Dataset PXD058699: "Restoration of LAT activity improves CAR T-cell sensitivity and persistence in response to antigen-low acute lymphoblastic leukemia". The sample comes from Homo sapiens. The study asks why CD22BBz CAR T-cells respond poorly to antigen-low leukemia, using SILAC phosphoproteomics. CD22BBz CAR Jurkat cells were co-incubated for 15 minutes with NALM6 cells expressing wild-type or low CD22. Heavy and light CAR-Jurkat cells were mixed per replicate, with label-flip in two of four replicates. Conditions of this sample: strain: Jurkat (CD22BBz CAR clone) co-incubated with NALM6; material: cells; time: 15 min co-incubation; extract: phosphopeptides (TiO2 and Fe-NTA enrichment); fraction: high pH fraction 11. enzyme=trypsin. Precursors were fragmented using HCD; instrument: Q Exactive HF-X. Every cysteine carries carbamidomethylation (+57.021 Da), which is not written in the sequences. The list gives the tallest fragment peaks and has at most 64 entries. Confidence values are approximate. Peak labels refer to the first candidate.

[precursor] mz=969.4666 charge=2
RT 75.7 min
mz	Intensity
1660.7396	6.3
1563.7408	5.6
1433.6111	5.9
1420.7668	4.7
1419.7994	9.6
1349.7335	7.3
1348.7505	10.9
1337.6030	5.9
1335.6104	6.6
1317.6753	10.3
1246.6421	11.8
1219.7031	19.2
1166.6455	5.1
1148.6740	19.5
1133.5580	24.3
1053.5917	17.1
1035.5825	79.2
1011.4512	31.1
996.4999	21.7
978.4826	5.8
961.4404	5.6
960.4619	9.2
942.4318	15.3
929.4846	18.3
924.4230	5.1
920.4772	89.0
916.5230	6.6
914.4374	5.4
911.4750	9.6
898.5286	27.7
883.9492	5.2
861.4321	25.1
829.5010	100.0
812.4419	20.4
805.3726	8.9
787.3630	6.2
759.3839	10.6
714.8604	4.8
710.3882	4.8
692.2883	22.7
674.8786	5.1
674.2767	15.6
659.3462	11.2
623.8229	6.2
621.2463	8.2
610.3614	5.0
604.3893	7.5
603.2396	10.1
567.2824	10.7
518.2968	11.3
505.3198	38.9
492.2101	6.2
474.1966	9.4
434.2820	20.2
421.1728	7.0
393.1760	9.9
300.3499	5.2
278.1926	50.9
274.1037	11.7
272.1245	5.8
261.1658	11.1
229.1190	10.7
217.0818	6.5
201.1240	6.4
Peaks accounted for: 278.1926 = y2 +PR(+6), 434.2820 = y4 +GV, 505.3198 = y5 +A, 604.3893 = y6 +V, 829.5010 = y8 +PQ, 996.4999 = y9 +S(ph), 1133.5580 = y10 +H, 567.2824 = y10++, 1246.6421 = y11 +I, 623.8229 = y11++, 1317.6753 = y12 +A, 659.3462 = y12++, 759.3839 = y14++ +AE, 861.4321 = y16++ +GF, 217.0818 = b2 +TD, 274.1037 = b3 +G, 421.1728 = b4 +F, 492.2101 = b5 +A, 621.2463 = b6 +E, 692.2883 = b7 +A, 805.3726 = b8 +I, 942.4318 = b9 +H, 1433.6111 = b13, 1660.7396 = b16 +AGV, 261.1658 = y2-NH3, 898.5286 = y9-H3PO4, 978.4826 = y9-H2O, 1035.5825 = y10-H3PO4, 518.2968 = y10-H3PO4++, 1148.6740 = y11-H3PO4, 1219.7031 = y12-H3PO4, 1348.7505 = y13-H3PO4, 674.8786 = y13-H3PO4++, 714.8604 = y13-H2O++, 710.3882 = y14-H3PO4++, 812.4419 = y16-H3PO4++, 474.1966 = b5-H2O, 603.2396 = b6-H2O, 674.2767 = b7-H2O, 787.3630 = b8-H2O, 924.4230 = b9-H2O, 1011.4512 = b10-H3PO4, 393.1760 = a4, 914.4374 = a9, 920.4772 = prec-H3PO4++, 960.4619 = prec-H2O++, 272.1245 = int(AEA)
Putative peptide: TDGFAEAIHS(ph)PQVAGVPR(+6) - 0.99
Molecular formula: C75[13C]6H127N24O29P; Monoisotopic mass: 1936.9140 Da; Precursor mass error: +2.4 ppm; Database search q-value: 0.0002; Taxon: Homo sapiens; Measured neutral mass: 1936.919 Da; Stretches of unproven order: T1-D2, P11-Q12, G15-V16, P17-R18